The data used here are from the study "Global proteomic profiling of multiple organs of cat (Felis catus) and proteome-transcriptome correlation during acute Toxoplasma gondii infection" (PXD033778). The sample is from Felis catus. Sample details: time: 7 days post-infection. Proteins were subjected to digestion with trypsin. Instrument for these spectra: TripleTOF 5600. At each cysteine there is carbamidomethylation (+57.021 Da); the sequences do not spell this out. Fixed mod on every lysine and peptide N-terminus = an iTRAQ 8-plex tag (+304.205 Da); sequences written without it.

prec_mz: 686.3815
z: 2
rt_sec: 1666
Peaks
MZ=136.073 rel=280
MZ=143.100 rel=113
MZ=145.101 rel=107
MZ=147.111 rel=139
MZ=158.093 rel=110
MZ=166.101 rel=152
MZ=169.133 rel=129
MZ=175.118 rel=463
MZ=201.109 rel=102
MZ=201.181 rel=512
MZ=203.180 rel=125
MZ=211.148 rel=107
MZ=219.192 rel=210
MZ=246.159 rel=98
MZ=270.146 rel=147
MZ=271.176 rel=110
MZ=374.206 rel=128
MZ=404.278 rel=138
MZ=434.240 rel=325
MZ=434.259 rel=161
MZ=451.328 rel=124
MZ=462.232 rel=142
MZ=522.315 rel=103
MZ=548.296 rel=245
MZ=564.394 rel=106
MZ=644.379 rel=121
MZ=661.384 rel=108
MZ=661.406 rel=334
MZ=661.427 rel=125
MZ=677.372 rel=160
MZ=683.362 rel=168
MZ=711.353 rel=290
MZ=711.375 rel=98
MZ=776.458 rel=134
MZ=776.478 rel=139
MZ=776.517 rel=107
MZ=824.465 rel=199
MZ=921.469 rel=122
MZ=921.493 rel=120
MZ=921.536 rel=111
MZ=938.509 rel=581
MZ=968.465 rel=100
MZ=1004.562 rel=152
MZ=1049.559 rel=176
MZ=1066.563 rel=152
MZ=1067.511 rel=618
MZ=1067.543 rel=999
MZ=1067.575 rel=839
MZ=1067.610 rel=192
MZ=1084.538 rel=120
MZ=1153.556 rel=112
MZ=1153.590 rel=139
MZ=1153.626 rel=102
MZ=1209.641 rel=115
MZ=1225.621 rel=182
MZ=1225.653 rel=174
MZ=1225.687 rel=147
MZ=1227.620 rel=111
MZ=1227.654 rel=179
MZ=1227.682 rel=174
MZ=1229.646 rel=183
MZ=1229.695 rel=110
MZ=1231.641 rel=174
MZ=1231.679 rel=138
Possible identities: {"ENYPLYIR": "near certain"}
Formula: C57[13C]7H98N15[15N]O17
Calculated monoisotopic mass: 1370.7501 Da
Precursor error: -1.2 ppm
Explained intensity: 39%
Bond coverage: 5 of 7
From protein: Trafficking protein particle complex subunit 2-like protein (TRAPPC2L, A0ABI7WME5)
Position in protein: 11-18
Organism: Felis catus
Order not fixed by the main ion series: P4-L5, Y6-I7
Ion assignments: immonium Y at 136.073 | y1-NH3 at 158.093 | y1 at 175.118 | y2-NH3 at 271.176 | internal-YPL at 374.206 | y3-NH3 at 434.240 | b1 at 434.259 | b2 at 548.296 | y5-NH3 at 644.379 | y5 at 661.406 | p-H2O++ at 677.372 | a3 at 683.362 | b3 at 711.353 | y6 at 824.465 | b5 at 921.493 | y7 at 938.509 | b6-H2O at 1066.563 | b6-NH3 at 1067.543